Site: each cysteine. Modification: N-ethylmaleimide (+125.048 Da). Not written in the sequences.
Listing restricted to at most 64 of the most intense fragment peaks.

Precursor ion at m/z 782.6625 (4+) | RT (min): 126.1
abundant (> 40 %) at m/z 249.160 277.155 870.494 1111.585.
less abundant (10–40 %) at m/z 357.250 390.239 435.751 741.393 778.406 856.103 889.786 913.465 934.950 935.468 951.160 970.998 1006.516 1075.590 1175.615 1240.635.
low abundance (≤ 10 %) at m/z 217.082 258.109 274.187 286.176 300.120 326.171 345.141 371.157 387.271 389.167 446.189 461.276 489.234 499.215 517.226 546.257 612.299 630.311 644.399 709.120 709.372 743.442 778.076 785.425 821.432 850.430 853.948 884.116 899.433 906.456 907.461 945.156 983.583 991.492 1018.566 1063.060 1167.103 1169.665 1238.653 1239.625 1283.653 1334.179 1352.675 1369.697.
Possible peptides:
#1 YLIATSEQPIAAYHRDEWLPESSLPIK, high, 99%
Modifications: none
Formula: C144H219N35O43
Mass error: +5.8 ppm
Matched intensity: 79%
Source protein: serine--tRNA ligase (SerRS, Q9VQL1)
Residues the ladder does not order: Y1-L2, S6-E7, A12-Y13, R15-E17, P20-E21, S22-L24, P25-K27
Peak annotations: 357.250 is y3 +PIK, 644.399 is y6 +SSL, 870.494 is y8 +PE, 435.751 is y8²⁺, 983.583 is y9 +L, 1169.665 is y10 +W, 785.425 is y13²⁺ +RDE, 853.948 is y14²⁺ +H, 970.998 is y16²⁺ +AY, 1006.516 is y17²⁺ +A, 1063.060 is y18²⁺ +I, 1111.585 is y19²⁺ +P, 741.393 is y19³⁺, 1175.615 is y20²⁺ +Q, 1283.653 is y22²⁺ +SE, 856.103 is y22³⁺, 1334.179 is y23²⁺ +T, 889.786 is y23³⁺, 1369.697 is y24²⁺ +A, 913.465 is y24³⁺, 951.160 is y25³⁺ +I, 277.155 is b2 +YL, 390.239 is b3 +I, 461.276 is b4 +A, 778.406 is b7 +TSE, 906.456 is b8 +Q, 1167.103 is y20-NH3²⁺, 249.160 is a2, 217.082 is internal SE, 258.109 is internal EQ, 286.176 is internal IAT, 345.141 is internal SEQ, 389.167 is internal ATSE, 446.189 is internal TSEQ

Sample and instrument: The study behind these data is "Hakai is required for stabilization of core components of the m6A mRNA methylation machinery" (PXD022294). The sample under study is from Drosophila melanogaster. Sample conditions: strain: S2R+; material: cells; silac mix: Hakai knockdown (heavy) vs lacZ control knockdown (light), forward. Proteolytic enzyme: trypsin. Which instrument and fragmentation? Q Exactive Plus and HCD.